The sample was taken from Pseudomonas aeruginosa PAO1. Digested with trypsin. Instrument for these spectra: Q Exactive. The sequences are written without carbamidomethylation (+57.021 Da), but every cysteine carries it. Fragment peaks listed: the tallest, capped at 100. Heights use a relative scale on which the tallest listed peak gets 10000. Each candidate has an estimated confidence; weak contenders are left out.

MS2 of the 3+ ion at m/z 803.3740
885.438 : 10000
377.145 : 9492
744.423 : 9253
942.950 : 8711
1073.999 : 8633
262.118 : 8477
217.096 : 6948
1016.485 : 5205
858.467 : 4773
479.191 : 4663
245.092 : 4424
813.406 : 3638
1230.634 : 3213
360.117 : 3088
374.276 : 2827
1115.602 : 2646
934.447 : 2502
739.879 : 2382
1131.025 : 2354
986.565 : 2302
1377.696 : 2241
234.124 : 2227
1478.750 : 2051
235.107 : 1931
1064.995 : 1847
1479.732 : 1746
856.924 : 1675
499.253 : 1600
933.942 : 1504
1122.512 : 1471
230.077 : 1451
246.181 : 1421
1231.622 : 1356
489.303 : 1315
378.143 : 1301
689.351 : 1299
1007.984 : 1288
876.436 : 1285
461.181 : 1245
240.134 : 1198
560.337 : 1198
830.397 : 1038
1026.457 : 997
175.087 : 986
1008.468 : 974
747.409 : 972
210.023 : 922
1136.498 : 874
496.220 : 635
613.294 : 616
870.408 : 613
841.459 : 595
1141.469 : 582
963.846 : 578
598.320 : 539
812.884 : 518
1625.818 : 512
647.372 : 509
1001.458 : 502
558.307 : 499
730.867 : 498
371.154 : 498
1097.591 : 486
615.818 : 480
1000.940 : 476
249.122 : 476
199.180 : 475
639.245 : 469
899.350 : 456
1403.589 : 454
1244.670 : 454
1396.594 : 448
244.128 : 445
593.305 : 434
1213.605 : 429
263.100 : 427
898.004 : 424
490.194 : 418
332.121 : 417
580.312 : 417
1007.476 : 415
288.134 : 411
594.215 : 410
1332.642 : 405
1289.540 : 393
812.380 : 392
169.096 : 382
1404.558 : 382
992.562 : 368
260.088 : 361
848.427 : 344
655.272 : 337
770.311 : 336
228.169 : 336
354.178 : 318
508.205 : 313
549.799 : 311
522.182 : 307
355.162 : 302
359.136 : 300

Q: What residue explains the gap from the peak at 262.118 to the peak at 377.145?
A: A residue mass of 115.027, that of aspartate (D), matches the observed gap of 115.027.

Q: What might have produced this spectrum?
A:
* FNDFDGSFTFDEKNPSADKVK (99%)

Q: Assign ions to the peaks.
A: 217.096 = internal SF-H2O, 228.169 = y2-H2O, 230.077 = internal ND, 234.124 = a2, 235.107 = internal SF, 244.128 = internal DK, 245.092 = b2-NH3, 246.181 = y2, 249.122 = internal FT, 260.088 = internal DGS, 262.118 = b2, 263.100 = internal DF, 359.136 = b3-H2O, 360.117 = b3-NH3, 371.154 = internal PSAD, 374.276 = y3, 377.145 = b3, 489.303 = y4, 499.253 = internal PSADK, 549.799 = y10-NH3(2+), 558.307 = y10(2+), 560.337 = y5, 598.320 = internal PSADKV, 615.818 = y11(2+), 639.245 = b5, 647.372 = y6, 689.351 = y12(2+), 730.867 = y13-H2O(2+), 739.879 = y13(2+), 744.423 = y7, 813.406 = y14(2+), 856.924 = y15(2+), 858.467 = y8, 876.436 = y16-H2O(2+), 885.438 = y16(2+), 933.942 = y17-H2O(2+), 934.447 = y17-NH3(2+), 942.950 = y17(2+), 986.565 = y9, 1007.476 = y18-H2O(2+), 1007.984 = y18-NH3(2+), 1016.485 = y18(2+), 1064.995 = y19-H2O(2+), 1073.999 = y19(2+), 1097.591 = y10-H2O, 1115.602 = y10, 1131.025 = y20(2+), 1213.605 = y11-NH3, 1230.634 = y11, 1377.696 = y12, 1478.750 = y13, 1625.818 = y14

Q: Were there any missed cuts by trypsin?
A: Yes, 2: after K13 and K19.

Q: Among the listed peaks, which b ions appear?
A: b2, b3 and b5.